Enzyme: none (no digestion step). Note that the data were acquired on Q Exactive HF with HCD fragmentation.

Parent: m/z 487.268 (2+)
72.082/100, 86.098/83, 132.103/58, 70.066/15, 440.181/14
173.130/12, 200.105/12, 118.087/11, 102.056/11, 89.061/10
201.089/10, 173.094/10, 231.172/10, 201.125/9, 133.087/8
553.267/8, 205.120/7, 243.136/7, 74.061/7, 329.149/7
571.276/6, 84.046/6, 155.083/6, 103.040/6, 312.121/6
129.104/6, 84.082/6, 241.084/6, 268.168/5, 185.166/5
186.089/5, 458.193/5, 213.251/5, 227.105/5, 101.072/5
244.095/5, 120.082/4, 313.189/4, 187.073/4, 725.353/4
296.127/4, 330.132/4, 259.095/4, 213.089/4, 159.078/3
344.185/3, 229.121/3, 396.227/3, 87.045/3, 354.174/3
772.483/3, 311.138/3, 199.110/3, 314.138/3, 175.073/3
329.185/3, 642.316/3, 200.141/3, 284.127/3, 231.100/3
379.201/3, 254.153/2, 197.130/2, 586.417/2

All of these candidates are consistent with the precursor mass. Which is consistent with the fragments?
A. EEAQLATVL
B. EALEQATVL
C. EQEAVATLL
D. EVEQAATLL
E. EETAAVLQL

A fits best.

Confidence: 99%
Fragment ions:
  72.082 immonium V
  74.061 immonium T
  84.046 immonium E-H2O
  86.098 immonium L/I
  101.072 immonium Q
  102.056 a1
  132.103 y1
  155.083 internal AT-H2O
  173.094 internal AT
  173.130 internal TV-CO
  200.105 internal AQ
  201.089 internal EA
  201.125 internal TV
  231.100 a2
  231.172 y2
  241.084 b2-H2O
  259.095 b2
  311.138 internal EAQ-H2O
  312.121 b3-H2O
  313.189 internal AQL
  329.149 internal EAQ
  330.132 b3
  440.181 b4-H2O
  458.193 b4
  553.267 b5-H2O
  571.276 b5
  642.316 b6
  725.353 b7-H2O